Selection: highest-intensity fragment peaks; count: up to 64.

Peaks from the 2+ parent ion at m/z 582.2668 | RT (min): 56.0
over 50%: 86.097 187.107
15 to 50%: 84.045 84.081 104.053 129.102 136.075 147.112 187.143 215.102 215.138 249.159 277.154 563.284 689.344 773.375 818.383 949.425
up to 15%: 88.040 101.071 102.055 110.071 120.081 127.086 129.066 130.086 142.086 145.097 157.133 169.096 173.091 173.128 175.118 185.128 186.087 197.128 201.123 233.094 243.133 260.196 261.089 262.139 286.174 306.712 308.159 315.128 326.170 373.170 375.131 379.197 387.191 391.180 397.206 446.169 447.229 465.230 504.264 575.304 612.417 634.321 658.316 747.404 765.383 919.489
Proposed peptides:
- DVMENAIEDK (99%)
Modifications: none | Elemental formula: C47H78N12O20S | Calculated mass: 1162.5176 Da | Backbone bonds with an ion: 8 of 9 | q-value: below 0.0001 | Protein: Syntaxin binding protein 2 (STXBP2, A0A671X9Q9) | Residues: 506-515 | Protein's organism: Sparus aurata | Residues the ladder does not order: D1-V2
Explained peaks:
m/z 84.045: immonium E-H2O
m/z 84.081: immonium K-NH3
m/z 86.097: immonium L/I
m/z 88.040: a1+
m/z 102.055: immonium E
m/z 104.053: immonium M
m/z 129.102: y1-H2O+
m/z 130.086: y1-NH3+
m/z 147.112: y1+
m/z 157.133: int(AI-CO)
m/z 185.128: int(AI)
m/z 186.087: int(NA)
m/z 187.107: a2+
m/z 215.102: b2+
m/z 233.094: int(ME-CO)
m/z 261.089: int(ME)
m/z 262.139: y2+
m/z 315.128: int(ENA)
m/z 373.170: y3-H2O+
m/z 375.131: int(MEN)
m/z 391.180: y3+
m/z 446.169: int(MENA)
m/z 504.264: y4+
m/z 575.304: y5+
m/z 689.344: y6+
m/z 818.383: y7+
m/z 949.425: y8+
Probably co-isolated: EITALAPSTMK (2+), giving b2+ 243.133, y3+ 379.197, y5+ 563.284, y6+ 634.321, y7+ 747.404, y9+ 919.489

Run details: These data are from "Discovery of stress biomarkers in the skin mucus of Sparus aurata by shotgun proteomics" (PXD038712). The sample was obtained from Sparus aurata. The sample: material: skin mucus; treatment: hypoxia. Proteolysis was carried out with trypsin. Acquired on Q Exactive.